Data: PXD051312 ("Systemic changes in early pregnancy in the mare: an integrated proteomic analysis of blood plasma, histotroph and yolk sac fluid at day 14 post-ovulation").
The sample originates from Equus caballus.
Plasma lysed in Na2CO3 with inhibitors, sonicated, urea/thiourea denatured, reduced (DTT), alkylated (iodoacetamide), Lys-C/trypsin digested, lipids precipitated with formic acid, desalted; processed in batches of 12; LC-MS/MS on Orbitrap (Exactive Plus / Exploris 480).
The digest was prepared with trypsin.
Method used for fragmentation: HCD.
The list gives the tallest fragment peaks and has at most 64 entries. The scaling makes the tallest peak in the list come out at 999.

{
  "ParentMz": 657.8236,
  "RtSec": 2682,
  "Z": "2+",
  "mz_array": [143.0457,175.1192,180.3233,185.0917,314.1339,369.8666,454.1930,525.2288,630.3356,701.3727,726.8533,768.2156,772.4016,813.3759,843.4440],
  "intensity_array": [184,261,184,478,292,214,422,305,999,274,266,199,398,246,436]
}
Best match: [Acetyl]-AAEGTAAAGGGAVGGR - fairly confident, 90%
PTMs: acetylation on the N-terminus | Calculated monoisotopic mass: 1313.6324 Da | Cleavages seen: 7 of 15 | Protein match: ethanolamine kinase (CHKB, F7BIE6) | Residues: 2-17 | Protein's organism: Equus caballus | Observed mass: 1313.633 Da
What each peak is: 175.1192 (y(1)) | 185.0917 (b(2)) | 314.1339 (b(3)) | 454.1930 (b(5)-H2O) | 525.2288 (b(6)-H2O) | 630.3356 (y(8)) | 701.3727 (y(9)) | 772.4016 (y(10)) | 843.4440 (y(11))